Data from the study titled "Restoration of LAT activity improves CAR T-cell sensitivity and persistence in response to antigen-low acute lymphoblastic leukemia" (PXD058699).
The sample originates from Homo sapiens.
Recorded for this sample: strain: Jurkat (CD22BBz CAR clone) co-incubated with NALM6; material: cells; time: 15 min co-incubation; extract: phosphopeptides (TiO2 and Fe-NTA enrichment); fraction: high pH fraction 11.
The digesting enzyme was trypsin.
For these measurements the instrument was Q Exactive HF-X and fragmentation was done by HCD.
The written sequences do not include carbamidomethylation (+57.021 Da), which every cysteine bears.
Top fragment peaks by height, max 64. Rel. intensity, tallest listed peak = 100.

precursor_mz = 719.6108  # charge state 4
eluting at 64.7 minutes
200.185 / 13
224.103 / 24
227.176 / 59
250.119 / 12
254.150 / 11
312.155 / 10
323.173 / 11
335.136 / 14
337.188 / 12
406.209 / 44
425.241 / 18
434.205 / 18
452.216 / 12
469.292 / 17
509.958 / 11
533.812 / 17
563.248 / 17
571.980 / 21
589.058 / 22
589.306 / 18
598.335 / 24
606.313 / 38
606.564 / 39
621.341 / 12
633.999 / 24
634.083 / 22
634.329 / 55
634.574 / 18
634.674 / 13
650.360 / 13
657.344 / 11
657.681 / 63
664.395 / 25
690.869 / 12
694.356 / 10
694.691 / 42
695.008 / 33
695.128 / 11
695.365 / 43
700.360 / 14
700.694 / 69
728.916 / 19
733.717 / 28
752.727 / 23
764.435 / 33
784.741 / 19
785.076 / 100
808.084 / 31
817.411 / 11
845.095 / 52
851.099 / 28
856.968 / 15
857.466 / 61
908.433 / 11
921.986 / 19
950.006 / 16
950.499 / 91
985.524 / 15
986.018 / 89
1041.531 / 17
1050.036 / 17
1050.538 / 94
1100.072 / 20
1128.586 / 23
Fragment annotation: 469.292: y9++; 533.812: y10++ +E; 598.335: y11++ +E; 664.395: y12++ +K(+4); 728.916: y13++ +E; 764.435: y14++ +A; 509.958: y14+++; 857.466: y16++ +GE; 571.980: y16+++; 921.986: y17++ +E; 950.499: y18++ +G; 633.999: y18+++; 986.018: y19++ +A; 657.681: y19+++; 1050.538: y20++ +E; 700.694: y20+++; 1100.072: y21++ +V; 733.717: y21+++; 1128.586: y22++ +G; 752.727: y22+++; 785.076: y23+++ +P; 227.176: b2 +LL; 1041.531: y20-H2O++; 425.241: b4-H3PO4; 254.150: int. PGV
Proposed sequence: LLES(ph)PGVEAGEGEAEK(+4)EEAGAQGR(+6)PLR(+6)
Estimated probability: 99%
Formula: C104[13C]12H188[2H]4N35O47P
Theoretical neutral mass: 2874.4101 Da
Matched intensity: 54%
Backbone bonds with an ion: 15 of 26
From protein: Phostensin (PPP1R18, Q6NYC8)
Taxon: Homo sapiens
Order not fixed by the main ion series: E3-S4, G12-E13, A19-R27